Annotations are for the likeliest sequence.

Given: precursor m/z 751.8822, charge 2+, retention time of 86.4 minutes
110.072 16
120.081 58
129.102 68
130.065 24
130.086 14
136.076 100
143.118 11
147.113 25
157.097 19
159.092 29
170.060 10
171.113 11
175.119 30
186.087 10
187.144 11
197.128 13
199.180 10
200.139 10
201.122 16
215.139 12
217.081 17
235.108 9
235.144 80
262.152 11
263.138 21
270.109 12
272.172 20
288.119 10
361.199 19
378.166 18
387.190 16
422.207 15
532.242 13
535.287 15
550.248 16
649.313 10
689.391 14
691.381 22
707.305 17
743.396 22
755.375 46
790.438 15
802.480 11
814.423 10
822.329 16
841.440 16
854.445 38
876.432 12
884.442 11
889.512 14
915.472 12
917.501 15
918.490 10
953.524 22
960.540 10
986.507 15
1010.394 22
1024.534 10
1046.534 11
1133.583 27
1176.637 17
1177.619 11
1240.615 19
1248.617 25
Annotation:
147.11	y1
422.21	y3
535.29	y4
755.38	y6
854.45	y7
953.52	y8
1024.53	y9
1240.62	y11
263.14	b2
378.17	b3
550.25	b5
649.31	b6
129.10	y1-H2O
130.09	y1-NH3
889.51	y8-CH4SO
532.24	b5-H2O
235.14	a2
270.11	DTA-H2O internal
288.12	DTA internal
387.19	VDTA internal
136.08	immonium Y
Candidate: YVDTAVVGYLM[+15.9949]QK - 99%
Formula: C68H107N15O21S
Precursor error: +0.8 ppm
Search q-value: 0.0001
Neutral mass: 1501.750 Da
Residues whose order the peaks leave open: Y1-V2, G8-Y9, M11-Q12

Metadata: The sample was digested using trypsin.